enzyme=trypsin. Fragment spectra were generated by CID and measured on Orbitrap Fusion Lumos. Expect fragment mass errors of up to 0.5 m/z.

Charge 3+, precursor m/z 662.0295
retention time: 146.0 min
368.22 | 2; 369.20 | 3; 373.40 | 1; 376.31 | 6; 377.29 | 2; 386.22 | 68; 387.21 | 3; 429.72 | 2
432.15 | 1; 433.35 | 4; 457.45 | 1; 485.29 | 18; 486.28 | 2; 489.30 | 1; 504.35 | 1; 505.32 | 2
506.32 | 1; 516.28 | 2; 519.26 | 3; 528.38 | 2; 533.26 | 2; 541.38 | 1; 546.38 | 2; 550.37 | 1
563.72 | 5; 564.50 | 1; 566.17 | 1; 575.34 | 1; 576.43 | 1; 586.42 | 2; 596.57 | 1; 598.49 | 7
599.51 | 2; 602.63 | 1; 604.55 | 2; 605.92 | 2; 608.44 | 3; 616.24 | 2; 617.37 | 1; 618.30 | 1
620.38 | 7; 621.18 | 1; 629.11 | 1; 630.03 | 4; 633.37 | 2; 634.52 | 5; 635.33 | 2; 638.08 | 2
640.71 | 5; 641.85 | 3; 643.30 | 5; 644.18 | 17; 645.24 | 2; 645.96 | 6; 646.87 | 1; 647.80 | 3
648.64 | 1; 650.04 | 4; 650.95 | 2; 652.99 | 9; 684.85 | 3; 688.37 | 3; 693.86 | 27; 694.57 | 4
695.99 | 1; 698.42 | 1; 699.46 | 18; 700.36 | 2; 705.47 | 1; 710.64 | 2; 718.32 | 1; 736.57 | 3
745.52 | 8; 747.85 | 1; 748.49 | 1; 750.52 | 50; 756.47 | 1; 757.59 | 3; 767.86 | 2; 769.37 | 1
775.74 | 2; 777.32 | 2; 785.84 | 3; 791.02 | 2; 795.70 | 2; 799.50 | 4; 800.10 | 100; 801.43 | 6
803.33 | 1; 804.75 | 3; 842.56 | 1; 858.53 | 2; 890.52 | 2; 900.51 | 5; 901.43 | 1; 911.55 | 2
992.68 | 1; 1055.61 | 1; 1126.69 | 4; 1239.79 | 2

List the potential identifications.
  [TMT6plex]-VQELPDSGALM[Oxidation]LVPNR 99%

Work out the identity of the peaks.
386.22 (y3+) | 387.21 (y3+ isotope) | 485.29 (y4+) | 486.28 (y4+ isotope) | 586.42 (b3+) | 598.49 (y5+) | 599.51 (y5+ isotope) | 620.38 (b10++) | 643.30 (y12++) | 693.86 (b11++) | 699.46 (b4+) | 700.36 (b4+ isotope) | 745.52 (y6+) | 750.52 (b12++) | 800.10 (b13++) | 858.53 (y7+) | 1126.69 (b9+) | 1239.79 (b10+)

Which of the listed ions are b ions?
b3, b4, b9, b10, b11, b12 and b13.

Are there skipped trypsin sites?
Count: 0.

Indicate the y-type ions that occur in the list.
y3, y4, y5, y6, y7 and y12.